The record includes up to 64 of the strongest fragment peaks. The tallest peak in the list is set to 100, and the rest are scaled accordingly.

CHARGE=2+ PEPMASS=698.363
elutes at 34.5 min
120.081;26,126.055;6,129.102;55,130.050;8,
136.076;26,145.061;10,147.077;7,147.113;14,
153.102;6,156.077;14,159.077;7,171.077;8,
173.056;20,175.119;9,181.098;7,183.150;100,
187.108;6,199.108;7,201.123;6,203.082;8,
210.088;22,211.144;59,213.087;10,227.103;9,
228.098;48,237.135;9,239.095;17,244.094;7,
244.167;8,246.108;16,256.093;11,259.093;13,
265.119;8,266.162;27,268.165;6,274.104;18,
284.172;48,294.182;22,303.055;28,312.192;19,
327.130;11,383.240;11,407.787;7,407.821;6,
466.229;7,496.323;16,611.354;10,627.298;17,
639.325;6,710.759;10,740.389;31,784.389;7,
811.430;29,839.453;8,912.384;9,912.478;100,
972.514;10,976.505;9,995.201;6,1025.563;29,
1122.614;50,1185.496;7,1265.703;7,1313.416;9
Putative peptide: DGTPLTAEDIVHK
ID confidence: confident
PTMs: none | Molecular formula: C60H98N16O22 | Theoretical neutral mass: 1394.7042 Da | Share of listed intensity explained: 48% | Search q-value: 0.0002 | Protein: Secretogranin-3 (SCG3, Q8WXD2) | Location: 142-154 | Organism: Homo sapiens | Neutral mass: 1394.711 Da | Specificity: one end was not made by the enzyme | Residues the ladder does not order: D1-G2
Peaks accounted for:
120.081;26 [none],126.055;6 [none],129.102;55 [y1-H2O],130.050;8 [none],
136.076;26 [none],145.061;10 [a2],147.077;7 [none],147.113;14 [y1],
153.102;6 [none],156.077;14 [none],159.077;7 [none],171.077;8 [none],
173.056;20 [b2],175.119;9 [none],181.098;7 [none],183.150;100 [none],
187.108;6 [none],199.108;7 [none],201.123;6 [none],203.082;8 [none],
210.088;22 [none],211.144;59 [none],213.087;10 [none],227.103;9 [none],
228.098;48 [none],237.135;9 [none],239.095;17 [none],244.094;7 [none],
244.167;8 [none],246.108;16 [a3],256.093;11 [b3-H2O],259.093;13 [none],
265.119;8 [none],266.162;27 [y2-H2O],268.165;6 [none],274.104;18 [b3],
284.172;48 [y2],294.182;22 [internal-TPL-H2O],303.055;28 [none],312.192;19 [internal-TPL],
327.130;11 [none],383.240;11 [y3],407.787;7 [none],407.821;6 [none],
466.229;7 [b5-H2O],496.323;16 [y4],611.354;10 [y5],627.298;17 [internal-PLTAED],
639.325;6 [none],710.759;10 [none],740.389;31 [y6],784.389;7 [none],
811.430;29 [y7],839.453;8 [none],912.384;9 [none],912.478;100 [y8],
972.514;10 [none],976.505;9 [none],995.201;6 [none],1025.563;29 [y9],
1122.614;50 [y10],1185.496;7 [none],1265.703;7 [none],1313.416;9 [none]

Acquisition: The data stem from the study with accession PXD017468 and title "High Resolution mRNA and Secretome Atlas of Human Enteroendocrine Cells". Organism: Homo sapiens. Sample conditions: material: organoid conditioned medium; treatment: forskolin; dose: 10 µM; time: 24 h secretion after 5 days differentiation; extract: 10 kDa filtrate, endogenous peptides. Proteolysis was carried out with trypsin. Measured on Q Exactive HF (HCD).